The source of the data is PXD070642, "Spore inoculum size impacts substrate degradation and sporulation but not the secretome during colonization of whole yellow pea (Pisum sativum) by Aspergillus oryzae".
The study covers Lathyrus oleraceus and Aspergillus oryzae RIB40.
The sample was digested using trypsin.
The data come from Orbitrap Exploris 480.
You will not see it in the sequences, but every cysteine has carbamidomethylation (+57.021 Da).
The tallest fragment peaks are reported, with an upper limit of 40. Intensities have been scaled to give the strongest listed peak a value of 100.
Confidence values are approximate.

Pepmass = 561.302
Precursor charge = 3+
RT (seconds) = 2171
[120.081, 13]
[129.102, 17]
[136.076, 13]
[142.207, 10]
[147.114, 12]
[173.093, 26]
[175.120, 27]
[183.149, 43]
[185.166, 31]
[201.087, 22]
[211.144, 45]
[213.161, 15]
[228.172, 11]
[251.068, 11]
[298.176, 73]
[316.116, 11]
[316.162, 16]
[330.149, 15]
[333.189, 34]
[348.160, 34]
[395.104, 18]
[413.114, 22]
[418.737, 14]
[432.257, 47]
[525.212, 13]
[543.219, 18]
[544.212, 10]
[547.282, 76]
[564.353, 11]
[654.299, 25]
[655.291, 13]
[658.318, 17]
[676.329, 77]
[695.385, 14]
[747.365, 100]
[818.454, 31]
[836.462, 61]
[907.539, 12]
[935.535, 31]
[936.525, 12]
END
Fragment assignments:
ion	m/z
y(1) +R	175.12
y(3) +SA	333.19
y(4) +V	432.26
y(5) +D	547.28
y(6) +E	676.33
y(7) +A	747.37
b(2) +LV	213.16
b(5) +LHT	564.35
b(8) +QSG	836.46
b(8)++	418.74
b(9) +V	935.54
y(3)-NH3	316.16
y(6)-H2O	658.32
b(8)-H2O	818.45
a(2)	185.17
a(9)	907.54
internal-AE-CO	173.09
internal-AE	201.09
internal-AED	316.12
Likeliest peptide: LVLHTQSGVAEDVSAR
Assignment confidence: 99%
Intensity explained: 60%; Bond coverage: 9 of 15; Protein: DNA, SC011 (AO090011000198, Q2U128); Position in protein: 171-186